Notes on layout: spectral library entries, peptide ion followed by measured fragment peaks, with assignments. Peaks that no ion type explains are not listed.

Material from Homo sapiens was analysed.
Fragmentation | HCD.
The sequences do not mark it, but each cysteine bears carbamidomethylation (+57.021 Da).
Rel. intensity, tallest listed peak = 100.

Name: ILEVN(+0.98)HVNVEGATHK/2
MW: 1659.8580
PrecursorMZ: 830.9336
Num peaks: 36
110.071 92 imm. H
129.102 31 y1-H2O+
130.086 15 y1-NH3+
147.113 28 y1+
199.180 94 a2+
225.097 19 internal-N(+0.98)H-CO
227.175 100 b2+
243.133 19 internal-LE
253.092 12 internal-N(+0.98)H
266.160 20 y2-H2O+
284.171 31 y2+
352.161 15 internal-VN(+0.98)H
356.217 76 b3+
385.218 14 y3+
513.280 29 y5+
537.284 13 y10-H2O++
546.283 32 y10++
603.795 17 y11++
642.321 42 y6+
644.322 21 y12-H2O++
653.325 23 y12++
707.375 25 b6+
708.840 19 y13-H2O++
717.847 12 y13++
718.349 18 y13++ iso1
741.385 16 y7+
765.879 13 y14-NH3++
774.386 8 y14++
788.428 86 b7-H2O+
821.920 20 p-H2O++
822.433 29 p-NH3++
855.431 67 y8+
954.493 44 y9+
1091.557 31 y10+
1188.563 14 y11-H2O+
1206.586 74 y11+
Conf.: almost certain, 99%

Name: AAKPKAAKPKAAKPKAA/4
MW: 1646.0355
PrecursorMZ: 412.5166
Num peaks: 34
115.087 37 a2+
143.082 15 b2+
161.092 13 y2+
200.140 34 internal-AK
226.155 100 internal-KP
248.666 10 b5++
271.176 5 b3+
297.193 17 internal-AKP
354.249 10 internal-KPK
368.229 22 b4+
384.582 9 y12+++
386.240 35 y4+
394.759 13 y16++++
395.009 9 y16++++ iso1
399.273 6 internal-KAAK
408.262 5 p-NH3++++
425.288 24 internal-AKPK
441.283 24 y9++
459.629 63 y14+++
496.325 93 b5+
502.329 50 y15+++
514.336 11 y5+
520.005 5 b16+++
526.008 49 y16+++
531.844 9 b11++
540.851 10 y11++
567.360 12 b6+
576.369 32 y12++
585.376 5 y6+
631.404 5 b13++
640.418 13 y13++
656.413 14 y7+
688.941 57 y14++
881.555 21 y9+
Conf.: almost certain, 99%